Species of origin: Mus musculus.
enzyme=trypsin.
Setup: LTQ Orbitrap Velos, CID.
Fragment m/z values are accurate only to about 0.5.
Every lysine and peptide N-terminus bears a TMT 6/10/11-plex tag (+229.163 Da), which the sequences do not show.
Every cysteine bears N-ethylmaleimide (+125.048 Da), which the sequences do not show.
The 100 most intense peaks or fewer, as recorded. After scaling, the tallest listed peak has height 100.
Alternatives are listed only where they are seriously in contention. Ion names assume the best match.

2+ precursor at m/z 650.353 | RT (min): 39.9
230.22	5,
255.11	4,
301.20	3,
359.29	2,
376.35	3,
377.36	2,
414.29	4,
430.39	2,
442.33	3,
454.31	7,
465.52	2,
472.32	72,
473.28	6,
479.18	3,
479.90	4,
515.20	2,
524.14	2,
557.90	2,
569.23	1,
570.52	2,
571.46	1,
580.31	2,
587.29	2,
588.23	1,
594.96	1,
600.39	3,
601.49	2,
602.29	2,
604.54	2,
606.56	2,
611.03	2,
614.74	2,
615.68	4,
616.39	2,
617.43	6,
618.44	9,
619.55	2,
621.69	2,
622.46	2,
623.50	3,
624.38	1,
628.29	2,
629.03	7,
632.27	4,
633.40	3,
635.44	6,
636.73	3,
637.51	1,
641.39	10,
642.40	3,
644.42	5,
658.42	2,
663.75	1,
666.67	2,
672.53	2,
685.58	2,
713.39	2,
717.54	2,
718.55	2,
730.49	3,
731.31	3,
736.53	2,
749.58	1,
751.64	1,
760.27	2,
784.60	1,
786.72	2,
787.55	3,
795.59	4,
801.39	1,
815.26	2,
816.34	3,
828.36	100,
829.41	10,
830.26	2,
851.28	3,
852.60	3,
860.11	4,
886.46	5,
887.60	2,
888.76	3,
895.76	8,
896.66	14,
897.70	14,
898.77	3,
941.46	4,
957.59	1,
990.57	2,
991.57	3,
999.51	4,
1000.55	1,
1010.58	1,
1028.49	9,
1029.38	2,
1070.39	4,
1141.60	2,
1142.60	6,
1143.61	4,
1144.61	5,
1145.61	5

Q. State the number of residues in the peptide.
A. The peptide has 9 residues.

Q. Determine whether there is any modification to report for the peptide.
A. No modifications to list.

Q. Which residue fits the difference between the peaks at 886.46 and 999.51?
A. The gap comes to 113.05. The residue that fits is leucine or isoleucine (L/I), residue mass 113.08.

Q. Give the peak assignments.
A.
359.29	y3 +SPR
472.32	y4 +L
658.42	y6 +AD
886.46	y7 +C
999.51	y8 +L
301.20	b1 +A
414.29	b2 +L
828.36	b5 +CAD
941.46	b6 +L
1028.49	b7 +S
255.11	y2-NH3
454.31	y4-H2O
641.39	p-H2O++
473.28	y4 iso1
829.41	b5 iso1
887.60	y7 iso1
1000.55	y8 iso1
1029.38	b7 iso1

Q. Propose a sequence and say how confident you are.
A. ALCADLSPR
Reliability: confident